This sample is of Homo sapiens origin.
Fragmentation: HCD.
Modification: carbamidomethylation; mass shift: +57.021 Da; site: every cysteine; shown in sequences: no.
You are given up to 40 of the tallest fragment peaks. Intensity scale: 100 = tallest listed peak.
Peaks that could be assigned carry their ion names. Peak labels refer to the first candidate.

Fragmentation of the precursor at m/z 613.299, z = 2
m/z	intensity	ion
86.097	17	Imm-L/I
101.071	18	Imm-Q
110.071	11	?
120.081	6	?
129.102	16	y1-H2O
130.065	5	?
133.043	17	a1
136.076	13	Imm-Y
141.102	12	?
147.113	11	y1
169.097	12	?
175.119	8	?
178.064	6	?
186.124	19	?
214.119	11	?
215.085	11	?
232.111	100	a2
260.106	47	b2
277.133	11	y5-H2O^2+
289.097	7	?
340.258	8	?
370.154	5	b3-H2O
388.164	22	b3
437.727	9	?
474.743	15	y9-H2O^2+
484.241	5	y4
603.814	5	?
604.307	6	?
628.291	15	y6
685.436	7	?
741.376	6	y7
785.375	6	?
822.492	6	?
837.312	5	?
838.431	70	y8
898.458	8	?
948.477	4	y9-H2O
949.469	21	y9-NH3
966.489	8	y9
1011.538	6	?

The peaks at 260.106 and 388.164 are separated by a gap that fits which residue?
Difference 128.058, in line with glutamine (Q) (residue mass 128.059).

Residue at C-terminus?
Lysine, symbol K.

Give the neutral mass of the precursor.
Neutral mass = 2 × (m/z − 1.00728) = 1224.583 Da.

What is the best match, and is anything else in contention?
CVQPLGSSSYK
Probability: 99%

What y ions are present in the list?
y1, y4, y6, y7, y8 and y9.

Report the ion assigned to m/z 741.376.
Ion y7 is the peak at m/z 741.376: the last 7 residues (LGSSSYK), charge 1+.

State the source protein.
P-selectin (SELP, P16109), residues 523 to 533.